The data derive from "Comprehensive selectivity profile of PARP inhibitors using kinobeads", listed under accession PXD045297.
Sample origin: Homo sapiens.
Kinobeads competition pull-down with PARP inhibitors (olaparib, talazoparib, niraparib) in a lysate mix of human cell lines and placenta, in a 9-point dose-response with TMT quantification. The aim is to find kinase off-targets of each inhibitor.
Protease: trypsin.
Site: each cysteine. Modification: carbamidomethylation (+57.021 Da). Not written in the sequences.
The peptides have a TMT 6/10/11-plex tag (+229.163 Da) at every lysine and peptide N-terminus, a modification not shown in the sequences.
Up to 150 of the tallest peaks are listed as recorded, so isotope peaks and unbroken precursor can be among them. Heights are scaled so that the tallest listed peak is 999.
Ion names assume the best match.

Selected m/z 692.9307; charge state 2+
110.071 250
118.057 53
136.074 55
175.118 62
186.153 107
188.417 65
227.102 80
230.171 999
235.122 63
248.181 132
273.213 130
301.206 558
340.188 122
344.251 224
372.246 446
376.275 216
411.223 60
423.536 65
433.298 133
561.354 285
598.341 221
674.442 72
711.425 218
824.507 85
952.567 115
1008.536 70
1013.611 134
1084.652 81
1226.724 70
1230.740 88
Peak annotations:
* 376.28 = y1
* 433.30 = y2
* 561.35 = y3
* 674.44 = y4
* 1013.61 = y7
* 1084.65 = y8
* 301.21 = b1
* 372.25 = b2
* 598.34 = b4
* 711.43 = b5
* 824.51 = b6
* 952.57 = b7
* 273.21 = a1
* 344.25 = a2
* 227.10 = internal PE
* 340.19 = internal PEL
* 411.22 = internal APEL
* 230.17 = tag ion
Candidate peptides:
#1 AAPELIQGK, 0.99
PTMs: only the fixed ones; Calculated mass: 1383.8491 Da; Matched intensity: 79%; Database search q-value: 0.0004; Source protein: Maternal embryonic leucine zipper kinase (MELK, Q14680); Organism: Homo sapiens; Measured neutral mass: 1383.847 Da; Stretches of unproven order: P3-E4